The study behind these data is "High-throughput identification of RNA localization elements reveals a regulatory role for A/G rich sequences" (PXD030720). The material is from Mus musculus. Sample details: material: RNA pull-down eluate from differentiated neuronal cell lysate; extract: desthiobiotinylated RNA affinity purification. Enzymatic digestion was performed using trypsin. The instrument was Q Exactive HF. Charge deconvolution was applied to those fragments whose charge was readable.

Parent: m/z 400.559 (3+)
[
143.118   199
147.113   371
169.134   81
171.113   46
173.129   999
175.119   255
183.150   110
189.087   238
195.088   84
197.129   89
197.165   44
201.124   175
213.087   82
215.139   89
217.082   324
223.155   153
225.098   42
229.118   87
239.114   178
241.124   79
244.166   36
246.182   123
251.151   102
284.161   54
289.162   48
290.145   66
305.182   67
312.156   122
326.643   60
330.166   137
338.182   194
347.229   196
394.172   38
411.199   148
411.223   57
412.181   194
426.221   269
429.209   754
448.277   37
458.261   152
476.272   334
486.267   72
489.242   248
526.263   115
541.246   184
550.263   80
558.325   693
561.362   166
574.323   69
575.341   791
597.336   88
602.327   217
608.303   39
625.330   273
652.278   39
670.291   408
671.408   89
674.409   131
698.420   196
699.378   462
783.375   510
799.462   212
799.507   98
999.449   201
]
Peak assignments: y1 at 147.113; y2 at 246.182; internal-VET-H2O at 312.156; internal-VET at 330.166; y3 at 347.229; b4-H2O at 411.199; b4-NH3 at 412.181; b4 at 429.209; y4-H2O at 458.261; y4 at 476.272; b5 at 526.263; y5 at 575.341; a6 at 597.336; b6-NH3 at 608.303; b6 at 625.330; y6 at 674.409
Call: KENGPVVETVK
Conf.: 0.99
Not ruled out: n/a
PTMs: none | Formula: C52H90N14O18 | Bonds covered: 7 of 10 | Species: Mus musculus | Observed mass: 1198.655 Da